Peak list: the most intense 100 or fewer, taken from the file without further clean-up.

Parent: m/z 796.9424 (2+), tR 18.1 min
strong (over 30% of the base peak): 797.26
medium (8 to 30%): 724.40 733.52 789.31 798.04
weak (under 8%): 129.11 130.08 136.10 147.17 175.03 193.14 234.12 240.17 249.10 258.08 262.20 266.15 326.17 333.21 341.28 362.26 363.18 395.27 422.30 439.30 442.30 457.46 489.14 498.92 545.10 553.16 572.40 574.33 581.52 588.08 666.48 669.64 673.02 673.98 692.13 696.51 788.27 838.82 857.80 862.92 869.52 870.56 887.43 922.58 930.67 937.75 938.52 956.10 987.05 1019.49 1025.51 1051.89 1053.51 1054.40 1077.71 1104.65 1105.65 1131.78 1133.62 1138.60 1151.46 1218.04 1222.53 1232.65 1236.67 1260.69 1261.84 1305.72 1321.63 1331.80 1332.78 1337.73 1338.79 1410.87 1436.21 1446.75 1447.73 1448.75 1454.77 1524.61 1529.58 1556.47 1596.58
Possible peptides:
1. DRKNPLPPSVGVADK	98%
Precursor mass error: +1.3 ppm; Share of listed intensity explained: 18%; Backbone bonds with an ion: 7 of 14; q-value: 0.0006; Protein: SERPINE1 mRNA-binding protein 1 (Serbp1, Q9CY58); Taxon: Mus musculus
Fragment assignments: 129.11 is y1-H2O, 147.17 is y1, 262.20 is y2, 333.21 is y3, 581.52 is b11 2+, 666.48 is b13 2+, 696.51 is a6, 724.40 is b6, 788.27 is prec-H2O 2+, 869.52 is y9, 870.56 is y9 isotope, 1104.65 is b10, 1105.65 is b10 isotope, 1133.62 is a11, 1232.65 is a12, 1260.69 is b12, 1321.63 is y13, 1331.80 is b13, 1332.78 is b13 isotope, 1446.75 is b14, 1447.73 is b14 isotope

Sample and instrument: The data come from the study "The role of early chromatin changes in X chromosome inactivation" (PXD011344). The sample is from Mus musculus. Proteins were subjected to digestion with trypsin. MS/MS on Orbitrap Fusion, fragmentation by HCD. Expect fragment mass errors of up to 0.5 m/z.